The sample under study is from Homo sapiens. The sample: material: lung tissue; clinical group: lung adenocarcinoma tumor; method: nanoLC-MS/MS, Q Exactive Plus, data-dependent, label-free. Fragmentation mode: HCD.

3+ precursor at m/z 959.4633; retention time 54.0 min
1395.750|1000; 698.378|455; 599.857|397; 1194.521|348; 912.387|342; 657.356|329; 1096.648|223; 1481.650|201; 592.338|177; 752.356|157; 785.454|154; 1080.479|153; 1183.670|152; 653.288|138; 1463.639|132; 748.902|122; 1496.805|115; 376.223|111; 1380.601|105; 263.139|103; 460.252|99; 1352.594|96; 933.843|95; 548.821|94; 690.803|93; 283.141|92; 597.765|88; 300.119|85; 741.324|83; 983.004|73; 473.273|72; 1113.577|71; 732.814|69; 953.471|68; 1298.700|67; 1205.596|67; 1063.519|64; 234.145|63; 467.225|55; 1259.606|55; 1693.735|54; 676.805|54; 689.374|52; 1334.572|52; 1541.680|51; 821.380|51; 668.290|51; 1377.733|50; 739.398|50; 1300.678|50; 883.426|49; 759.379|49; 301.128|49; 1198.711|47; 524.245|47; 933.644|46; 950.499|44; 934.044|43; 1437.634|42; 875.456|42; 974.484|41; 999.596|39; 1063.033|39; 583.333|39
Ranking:
  VETHGEVC[Carbamidomethyl]PANWTPDSPTIKPSPAASK	0.99
Formula: C125H194N34O42S
Precursor mass error: -4.5 ppm
Share of listed intensity explained: 78%
Organism: Homo sapiens
Measured neutral mass: 2875.368 Da
Peaks accounted for: y2 = 234.145; y4 = 376.223; y5 = 473.273; y7 = 657.356; y8 = 785.454; y10 = 999.596; y11 = 1096.648; y11 2+ = 548.821; y12 = 1183.670; y12 2+ = 592.338; y13 = 1298.700; y14 = 1395.750; y14 2+ = 698.378; y15 = 1496.805; y15 2+ = 748.902; y19 2+ = 983.004; y20 2+ = 1063.033; y23 2+ = 1205.596; y25 3+ = 883.426; b4 = 467.225; b5 = 524.245; b6 = 653.288; b7 = 752.356; b8 = 912.387; b10 = 1080.479; b11 = 1194.521; b11 2+ = 597.765; b12 = 1380.601; b12 2+ = 690.803; b13 = 1481.650; b13 2+ = 741.324; b15 = 1693.735; y12-H2O 2+ = 583.333; y14-H2O = 1377.733; y14-H2O 2+ = 689.374; y19-NH3 2+ = 974.484; b13-H2O = 1463.639; b13-NH3 2+ = 732.814; precursor-H2O 3+ = 953.471; internal-PAN = 283.141; internal-PDS = 300.119; internal-NW = 301.128